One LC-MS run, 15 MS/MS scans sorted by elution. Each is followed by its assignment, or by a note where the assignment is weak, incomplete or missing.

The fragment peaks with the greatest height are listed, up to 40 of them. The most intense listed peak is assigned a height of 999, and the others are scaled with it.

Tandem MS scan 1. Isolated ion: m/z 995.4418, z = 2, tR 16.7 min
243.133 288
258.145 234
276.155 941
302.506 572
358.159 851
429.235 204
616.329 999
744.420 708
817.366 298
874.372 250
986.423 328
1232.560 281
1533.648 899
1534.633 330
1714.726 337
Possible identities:
1. IEDVGEDEDEDKPKDEK [0.90]
Mods: none
Monoisotopic mass: 1988.8698 Da
Precursor mass error: -0.4 ppm
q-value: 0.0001
Fragment ions: b2 243.133, y2-H2O 258.145, y2 276.155, b3 358.159, y5 616.329, y6 744.420, y15++ 874.372, y10 1232.560, y13 1533.648, b15 1714.726

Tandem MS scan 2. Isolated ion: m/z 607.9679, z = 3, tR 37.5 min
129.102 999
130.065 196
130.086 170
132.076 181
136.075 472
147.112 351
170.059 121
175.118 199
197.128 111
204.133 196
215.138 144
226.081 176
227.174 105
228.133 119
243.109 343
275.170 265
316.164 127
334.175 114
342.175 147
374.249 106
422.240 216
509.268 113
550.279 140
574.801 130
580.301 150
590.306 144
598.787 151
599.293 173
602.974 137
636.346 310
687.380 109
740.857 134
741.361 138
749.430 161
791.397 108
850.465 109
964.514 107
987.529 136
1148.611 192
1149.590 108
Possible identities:
1. NQVAM(+15.99)NPSNTIFDAKR [0.99]
Mods: oxidation on M5
Monoisotopic mass: 1820.8839 Da
Precursor mass error: -1.1 ppm
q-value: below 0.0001
Fragment ions: y1 175.118, b2-NH3 226.081, b2 243.109, b3 342.175, y3 374.249, y10++ 574.801, y5 636.346, y13++ 740.857, y13++ M+1 741.361, y6 749.430, y7 850.465, y8 964.514, y10 1148.611

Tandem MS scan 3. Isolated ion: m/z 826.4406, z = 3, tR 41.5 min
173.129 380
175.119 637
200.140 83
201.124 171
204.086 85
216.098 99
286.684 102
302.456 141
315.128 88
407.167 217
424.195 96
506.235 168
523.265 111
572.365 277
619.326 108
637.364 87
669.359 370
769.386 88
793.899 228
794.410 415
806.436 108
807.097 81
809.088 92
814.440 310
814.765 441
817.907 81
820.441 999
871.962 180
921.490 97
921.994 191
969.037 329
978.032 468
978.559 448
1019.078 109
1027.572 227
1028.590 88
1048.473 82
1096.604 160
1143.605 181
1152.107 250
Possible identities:
1. QSAHVIVMAATNRPNSIDGALRR [0.90]
Mods: none
Monoisotopic mass: 2476.3081 Da
Precursor mass error: -3.3 ppm
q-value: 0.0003
Fragment ions: int SI-CO 173.129, y1 175.119, int SI 201.124, b4-NH3++ 204.086, b2 216.098, y5++ 286.684, b4-NH3 407.167, b4 424.195, b5-NH3 506.235, b5 523.265, y5 572.365, b6-NH3 619.326, y15++ 806.436, precursor-H2O+++ 820.441, y16++ 871.962, y17++ 921.490, y17++ M+1 921.994, y18-H2O++ 969.037, y18++ 978.032, y19++ 1027.572, b22-NH3++ 1143.605, b22++ 1152.107

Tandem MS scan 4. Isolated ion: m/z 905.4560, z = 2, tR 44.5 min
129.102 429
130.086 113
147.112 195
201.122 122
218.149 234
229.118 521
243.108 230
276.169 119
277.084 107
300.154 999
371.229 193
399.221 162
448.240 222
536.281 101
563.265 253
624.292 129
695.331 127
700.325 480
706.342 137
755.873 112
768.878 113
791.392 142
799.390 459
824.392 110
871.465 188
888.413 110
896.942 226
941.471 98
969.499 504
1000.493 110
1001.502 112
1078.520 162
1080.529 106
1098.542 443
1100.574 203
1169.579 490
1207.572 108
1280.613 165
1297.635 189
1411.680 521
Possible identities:
1. VEAVNQAEGIVHDTEAK [0.99]
Mods: none
Monoisotopic mass: 1808.8905 Da
Precursor mass error: +3.9 ppm
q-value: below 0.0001
Fragment ions: y1-H2O 129.102, y1-NH3 130.086, y1 147.112, a2 201.122, y2 218.149, b2 229.118, int NQ 243.108, b3 300.154, a4 371.229, b4 399.221, y4 448.240, y5 563.265, b6-NH3 624.292, b7-NH3 695.331, y6 700.325, y13++ 706.342, y14++ 755.873, y15++ 791.392, y7 799.390, precursor-NH3++ 896.942, y9 969.499, y10-H2O 1080.529, y10 1098.542, y11 1169.579, y12-NH3 1280.613, y12 1297.635, y13 1411.680

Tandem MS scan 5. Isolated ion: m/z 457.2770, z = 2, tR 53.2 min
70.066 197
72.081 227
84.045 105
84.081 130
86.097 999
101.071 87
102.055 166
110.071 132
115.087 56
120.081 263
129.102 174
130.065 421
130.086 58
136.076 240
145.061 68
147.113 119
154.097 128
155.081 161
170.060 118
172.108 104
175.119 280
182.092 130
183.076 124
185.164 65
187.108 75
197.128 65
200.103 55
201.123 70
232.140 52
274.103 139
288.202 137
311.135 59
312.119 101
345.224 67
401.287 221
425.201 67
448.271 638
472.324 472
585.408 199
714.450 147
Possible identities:
1. QAELALLR [0.99]
Mods: none
Monoisotopic mass: 912.5393 Da
Precursor mass error: +0.2 ppm
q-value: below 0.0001
Fragment ions: Imm-E-H2O 84.045, Imm-L/I 86.097, a1 101.071, Imm-E 102.055, a2 172.108, y1 175.119, b2-H2O 182.092, b2-NH3 183.076, b2 200.103, y2 288.202, b3-H2O 311.135, b3-NH3 312.119, y3 401.287, b4-NH3 425.201, precursor-H2O++ 448.271, y4 472.324, y5 585.408, y6 714.450

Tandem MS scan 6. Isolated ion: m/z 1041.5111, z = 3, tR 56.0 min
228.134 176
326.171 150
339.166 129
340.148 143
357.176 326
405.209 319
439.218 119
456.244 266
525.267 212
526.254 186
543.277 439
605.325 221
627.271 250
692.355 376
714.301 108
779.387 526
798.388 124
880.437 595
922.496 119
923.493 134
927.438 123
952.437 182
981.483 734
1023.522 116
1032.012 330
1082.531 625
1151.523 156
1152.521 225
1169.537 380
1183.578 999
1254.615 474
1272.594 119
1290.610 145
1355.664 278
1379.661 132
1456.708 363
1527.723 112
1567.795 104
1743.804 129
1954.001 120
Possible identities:
1. QVEVSPGTENQPIDTATTATTTTSSSITER [0.90]
Mods: none
Monoisotopic mass: 3121.4899 Da
Precursor mass error: +6.9 ppm
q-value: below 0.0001
Fragment ions: b2 228.134, int PID 326.171, b3-H2O 339.166, b3-NH3 340.148, b3 357.176, y3 405.209, b4-NH3 439.218, b4 456.244, b5-H2O 525.267, b5-NH3 526.254, b5 543.277, y5 605.325, int PGTENQ 627.271, y6 692.355, y7 779.387, y8 880.437, b9 927.438, y9 981.483, y10 1082.531, b11-H2O 1151.523, b11-NH3 1152.521, b11 1169.537, y11 1183.578, y12 1254.615, y25++ 1290.610, y13 1355.664, y14 1456.708, y17 1743.804

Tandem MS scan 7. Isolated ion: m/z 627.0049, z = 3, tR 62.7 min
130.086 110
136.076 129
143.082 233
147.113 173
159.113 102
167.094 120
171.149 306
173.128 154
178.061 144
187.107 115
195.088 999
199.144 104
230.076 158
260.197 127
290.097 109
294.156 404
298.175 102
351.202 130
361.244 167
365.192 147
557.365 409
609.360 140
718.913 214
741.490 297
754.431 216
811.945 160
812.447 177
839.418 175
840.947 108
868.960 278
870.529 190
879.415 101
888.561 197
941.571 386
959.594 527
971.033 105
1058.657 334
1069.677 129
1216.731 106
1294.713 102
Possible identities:
1. AANDAGYFKAEIAPVTLK [0.99]
Mods: none
Monoisotopic mass: 1877.9887 Da
Precursor mass error: +2.2 ppm
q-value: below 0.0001
Fragment ions: y1-NH3 130.086, Imm-Y 136.076, b2 143.082, y1 147.113, y2 260.197, int PVT 298.175, y3 361.244, y5 557.365, y13++ 718.913, y7 741.490, y14++ 754.431, y15++ 811.945, y15++ M+1 812.447, y16++ 868.960, y8 870.529, y9 941.571, y11 1216.731

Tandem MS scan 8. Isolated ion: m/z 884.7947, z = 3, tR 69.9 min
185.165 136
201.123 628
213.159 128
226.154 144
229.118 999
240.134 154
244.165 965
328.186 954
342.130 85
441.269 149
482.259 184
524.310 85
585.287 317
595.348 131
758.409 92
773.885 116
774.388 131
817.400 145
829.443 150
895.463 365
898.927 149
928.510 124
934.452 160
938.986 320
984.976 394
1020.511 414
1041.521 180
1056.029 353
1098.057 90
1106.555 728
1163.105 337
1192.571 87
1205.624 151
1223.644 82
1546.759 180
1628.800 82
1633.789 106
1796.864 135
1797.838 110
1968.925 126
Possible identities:
1. DIVITAYSPLGSPDRPWAKPEDPK [0.90]
Mods: none
Monoisotopic mass: 2651.3595 Da
Precursor mass error: +1.0 ppm
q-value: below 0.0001
Fragment ions: int IV-CO 185.165, a2 201.123, int IV 213.159, y2-H2O 226.154, b2 229.118, y2 244.165, b3 328.186, int PED 342.130, b4 441.269, b5-H2O 524.310, y5 585.287, b6-H2O 595.348, b7-H2O 758.409, y16++ 895.463, y17++ 938.986, y18++ 1020.511, y19++ 1056.029, y20++ 1106.555, y21++ 1163.105, y10 1223.644

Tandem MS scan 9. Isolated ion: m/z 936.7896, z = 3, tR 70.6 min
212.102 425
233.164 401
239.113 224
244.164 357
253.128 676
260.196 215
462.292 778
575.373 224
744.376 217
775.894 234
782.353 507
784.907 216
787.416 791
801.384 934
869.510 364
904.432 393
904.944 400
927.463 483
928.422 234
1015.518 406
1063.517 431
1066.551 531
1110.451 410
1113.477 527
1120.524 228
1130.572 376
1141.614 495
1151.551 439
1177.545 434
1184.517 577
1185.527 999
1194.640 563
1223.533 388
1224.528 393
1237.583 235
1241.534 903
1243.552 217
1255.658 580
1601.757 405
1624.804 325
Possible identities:
1. HTGPGIM(+15.99)SMANAGPNTNGSQFFITTIK [0.50]
2. HTGPGIMSM(+15.99)ANAGPNTNGSQFFITTIK [0.40]
Fragment ions (first sequence): int GPG 212.102, b2 239.113, y2 260.196, y4 462.292, y5 575.373, y14-NH3++ 775.894, y7 869.510, b11 1113.477, y10 1141.614, b12 1184.517, b13-H2O 1223.533, b13-H2O M+1 1224.528, b13 1241.534, y11 1255.658, y15 1624.804

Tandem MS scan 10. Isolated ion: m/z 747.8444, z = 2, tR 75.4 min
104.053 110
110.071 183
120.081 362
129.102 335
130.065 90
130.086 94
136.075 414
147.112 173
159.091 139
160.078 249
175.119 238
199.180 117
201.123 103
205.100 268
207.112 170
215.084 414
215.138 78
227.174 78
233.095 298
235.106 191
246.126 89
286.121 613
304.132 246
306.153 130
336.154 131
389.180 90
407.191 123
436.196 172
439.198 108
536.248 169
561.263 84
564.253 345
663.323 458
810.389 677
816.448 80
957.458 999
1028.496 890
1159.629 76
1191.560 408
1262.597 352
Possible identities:
1. MTAYAFFVQTC(+57.02)R [0.99]
Mods: carbamidomethylation on C11
Monoisotopic mass: 1493.6795 Da
Precursor mass error: -3.5 ppm
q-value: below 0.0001
Fragment ions: Imm-M 104.053, Imm-F 120.081, Imm-Y 136.075, y1 175.119, a2 205.100, int AY-CO 207.112, b2-H2O 215.084, b2 233.095, int AY 235.106, b3-H2O 286.121, b3 304.132, int TAY 336.154, int TAYA 407.191, y3 436.196, y4 564.253, y5 663.323, y6 810.389, y7 957.458, y8 1028.496, y9 1191.560, y10 1262.597

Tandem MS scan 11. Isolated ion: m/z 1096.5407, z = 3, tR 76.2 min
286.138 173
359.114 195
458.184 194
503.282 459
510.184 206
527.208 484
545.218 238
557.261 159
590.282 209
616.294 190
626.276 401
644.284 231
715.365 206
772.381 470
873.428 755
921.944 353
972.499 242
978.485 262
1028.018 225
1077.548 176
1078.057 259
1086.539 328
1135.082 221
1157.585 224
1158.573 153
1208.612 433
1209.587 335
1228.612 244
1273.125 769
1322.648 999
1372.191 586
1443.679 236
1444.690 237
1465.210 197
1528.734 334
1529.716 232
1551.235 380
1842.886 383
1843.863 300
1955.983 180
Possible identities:
1. SVGDGEVVEFDVVIGEKGNEAANVTGPDGEAVK [0.99]
Mods: none
Monoisotopic mass: 3286.5841 Da
Precursor mass error: +4.9 ppm
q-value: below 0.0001
Fragment ions: int GEV 286.138, y5 503.282, b6-H2O 527.208, b6 545.218, a7 616.294, b7-H2O 626.276, b7 644.284, y7 715.365, y8 772.381, y9 873.428, y19++ 921.944, y10 972.499, y20++ 978.485, y21++ 1028.018, y22++ 1077.548, y22++ M+1 1078.057, y11 1086.539, y23++ 1135.082, y12 1157.585, b23++ 1158.573, y24++ 1208.612, y13 1228.612, y25++ 1273.125, y26++ 1322.648, y27++ 1372.191, y29++ 1465.210, y16 1528.734, y31++ 1551.235, y19 1842.886, y20 1955.983

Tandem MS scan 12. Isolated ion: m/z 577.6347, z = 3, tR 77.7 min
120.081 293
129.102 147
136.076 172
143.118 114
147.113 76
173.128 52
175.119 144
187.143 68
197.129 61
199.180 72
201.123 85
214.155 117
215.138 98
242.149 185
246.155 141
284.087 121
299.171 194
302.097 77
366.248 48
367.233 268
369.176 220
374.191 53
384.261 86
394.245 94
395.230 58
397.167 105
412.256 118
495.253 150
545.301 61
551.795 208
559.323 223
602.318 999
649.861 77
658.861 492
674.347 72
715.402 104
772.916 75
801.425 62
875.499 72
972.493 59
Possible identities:
1. EGDLLTLLESEREAR [0.99]
Mods: none
Monoisotopic mass: 1729.8846 Da
Precursor mass error: -1.4 ppm
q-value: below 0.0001
Fragment ions: y1 175.119, int LT-CO 187.143, int LT-H2O 197.129, int LT 215.138, y2 246.155, b3-H2O 284.087, b3 302.097, y6++ 374.191, b4-H2O 397.167, y8++ 495.253, y9++ 551.795, y10++ 602.318, y11-H2O++ 649.861, y11++ 658.861, y12++ 715.402, y13++ 772.916, y14++ 801.425

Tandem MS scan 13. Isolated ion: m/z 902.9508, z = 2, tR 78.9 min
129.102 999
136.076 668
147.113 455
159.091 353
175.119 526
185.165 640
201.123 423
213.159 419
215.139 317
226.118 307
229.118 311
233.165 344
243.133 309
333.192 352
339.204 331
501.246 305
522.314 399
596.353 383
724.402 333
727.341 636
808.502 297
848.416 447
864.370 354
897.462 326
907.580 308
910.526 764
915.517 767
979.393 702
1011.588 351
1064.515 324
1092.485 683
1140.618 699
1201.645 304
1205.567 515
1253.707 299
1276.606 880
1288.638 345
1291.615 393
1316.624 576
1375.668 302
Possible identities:
1. VLGC(+57.02)VALIDEGETDWK [0.90]
Mods: carbamidomethylation on C4
Monoisotopic mass: 1803.8713 Da
Precursor mass error: +8.7 ppm
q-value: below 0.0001
Fragment ions: y1-H2O 129.102, y1 147.113, Imm-W 159.091, a2 185.165, b2 213.159, y2 333.192, y7 864.370, y8 979.393, y9 1092.485, y10 1205.567, y11 1276.606, y12 1375.668

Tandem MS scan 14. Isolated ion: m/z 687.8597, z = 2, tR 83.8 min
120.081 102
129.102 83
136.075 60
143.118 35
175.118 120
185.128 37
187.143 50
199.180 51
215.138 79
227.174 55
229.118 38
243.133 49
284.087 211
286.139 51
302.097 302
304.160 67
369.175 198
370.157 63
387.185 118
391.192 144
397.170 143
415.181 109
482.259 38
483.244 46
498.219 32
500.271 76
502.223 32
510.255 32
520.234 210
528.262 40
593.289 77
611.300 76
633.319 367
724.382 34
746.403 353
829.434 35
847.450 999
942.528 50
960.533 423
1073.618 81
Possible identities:
1. EGDLLTLLESER [0.99]
Mods: none
Monoisotopic mass: 1373.7038 Da
Precursor mass error: +0.7 ppm
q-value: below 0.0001
Fragment ions: y1 175.118, int LT-CO 187.143, int LL-CO 199.180, int LT 215.138, int LL 227.174, int DL 229.118, int LE 243.133, b3-H2O 284.087, int GDL 286.139, b3 302.097, y2 304.160, a4 387.185, y3 391.192, b4-H2O 397.170, b4 415.181, a5 500.271, y4-H2O 502.223, b5-H2O 510.255, y4 520.234, b5 528.262, b6-H2O 611.300, y5 633.319, b7-H2O 724.382, y6 746.403, y7-H2O 829.434, y7 847.450, y8-H2O 942.528, y8 960.533, y9 1073.618

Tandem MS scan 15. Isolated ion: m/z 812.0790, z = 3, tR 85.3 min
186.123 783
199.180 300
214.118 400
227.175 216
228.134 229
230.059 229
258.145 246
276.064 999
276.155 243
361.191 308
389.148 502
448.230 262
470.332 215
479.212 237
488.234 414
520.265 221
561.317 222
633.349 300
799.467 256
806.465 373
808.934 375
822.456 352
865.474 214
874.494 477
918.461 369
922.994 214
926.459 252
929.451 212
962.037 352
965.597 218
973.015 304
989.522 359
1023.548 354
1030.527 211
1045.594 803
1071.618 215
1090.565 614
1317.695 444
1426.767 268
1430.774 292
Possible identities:
1. C(+57.02)DLTTNLWLNLTDGAILC(+57.02)GRK [0.99]
Mods: carbamidomethylation on C1 and carbamidomethylation on C18
Monoisotopic mass: 2433.2145 Da
Precursor mass error: +0.3 ppm
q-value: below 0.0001
Fragment ions: b2 276.064, b3 389.148, y4 520.265, y5 633.349, y14++ 808.934, y15++ 865.474, y8 874.494, y17++ 973.015, y9 989.522, y18++ 1023.548, y10 1090.565, y12 1317.695, y13 1430.774

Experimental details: The specimen is from Nasonia vitripennis. The enzyme used for digestion was trypsin. Data were collected on Q Exactive HF.